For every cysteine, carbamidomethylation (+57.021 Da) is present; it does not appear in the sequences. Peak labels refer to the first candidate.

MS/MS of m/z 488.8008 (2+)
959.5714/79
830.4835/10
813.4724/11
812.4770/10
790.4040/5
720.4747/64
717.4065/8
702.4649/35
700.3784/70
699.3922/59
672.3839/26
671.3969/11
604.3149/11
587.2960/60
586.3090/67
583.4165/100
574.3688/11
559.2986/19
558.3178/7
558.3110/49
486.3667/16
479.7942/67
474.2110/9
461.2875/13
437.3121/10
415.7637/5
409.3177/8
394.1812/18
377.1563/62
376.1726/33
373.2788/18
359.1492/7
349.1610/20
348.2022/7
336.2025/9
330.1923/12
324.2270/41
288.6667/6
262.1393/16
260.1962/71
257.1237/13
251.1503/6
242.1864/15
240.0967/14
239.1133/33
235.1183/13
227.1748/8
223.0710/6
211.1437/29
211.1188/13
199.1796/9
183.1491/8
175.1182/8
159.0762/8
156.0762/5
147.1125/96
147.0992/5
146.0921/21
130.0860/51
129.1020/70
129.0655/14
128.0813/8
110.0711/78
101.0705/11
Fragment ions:
- 101.07: a1
- 110.07: imm. H
- 129.10: y1-H2O
- 130.09: y1-NH3
- 147.11: y1
- 183.15: internal PL-CO
- 199.18: internal LI-CO
- 211.14: internal PL
- 227.17: internal LI
- 235.12: internal HP
- 239.11: b2-H2O
- 240.10: b2-NH3
- 242.19: y2-H2O
- 257.12: b2
- 260.20: y2
- 324.23: internal PLI
- 348.20: internal HPL
- 373.28: y3
- 376.17: b3-H2O
- 377.16: b3-NH3
- 394.18: b3
- 437.31: internal PLIL
- 461.29: internal HPLI
- 474.21: b4-NH3
- 479.79: prec-H2O++
- 486.37: y4
- 583.42: y5
- 586.31: b5-H2O
- 587.30: b5-NH3
- 604.31: b5
- 699.39: b6-H2O
- 700.38: b6-NH3
- 717.41: b6
- 720.47: y6
- 812.48: b7-H2O
- 813.47: b7-NH3
- 830.48: b7
Possible sequences:
1) QQHPLILK (99%)
Mods: none
Mass error: +0.5 ppm
Explained intensity: 75%
Observed mass: 975.587 Da
Stretches of unproven order: none

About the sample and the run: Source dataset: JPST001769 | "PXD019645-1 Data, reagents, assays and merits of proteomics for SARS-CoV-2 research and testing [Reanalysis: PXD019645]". The enzyme used for digestion was trypsin. Measurements were performed with Orbitrap Fusion Lumos as the instrument.